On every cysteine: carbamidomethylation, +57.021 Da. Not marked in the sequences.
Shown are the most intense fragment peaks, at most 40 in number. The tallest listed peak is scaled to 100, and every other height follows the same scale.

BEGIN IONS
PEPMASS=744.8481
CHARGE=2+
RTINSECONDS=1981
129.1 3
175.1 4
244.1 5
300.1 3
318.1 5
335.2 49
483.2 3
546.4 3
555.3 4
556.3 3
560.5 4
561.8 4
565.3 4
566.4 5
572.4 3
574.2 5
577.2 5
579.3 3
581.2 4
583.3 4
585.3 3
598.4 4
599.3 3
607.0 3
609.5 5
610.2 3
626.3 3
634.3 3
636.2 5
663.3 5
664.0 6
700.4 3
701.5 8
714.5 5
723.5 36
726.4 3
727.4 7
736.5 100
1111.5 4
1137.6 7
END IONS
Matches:
  (carb)-RAPTEQELADCR, likely, 80%
  something else, unlikely, 20%
Neutral mass: 1487.682 Da
Explained peaks: 335.2: y2, 1137.6: b10-NH3, 318.1: y2-NH3, 598.4: b5, 175.1: y1, 581.2: b5-NH3, 634.3: y5, 726.4: b6

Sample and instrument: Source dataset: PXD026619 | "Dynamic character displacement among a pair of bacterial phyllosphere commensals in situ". Species in the dataset: Rhizobium sp. Leaf68 and Sphingomonas sp. Leaf257. Cleaved with trypsin. MS/MS on Orbitrap Fusion, fragmentation by HCD. The fragment scans are low resolution (about ±0.5 m/z).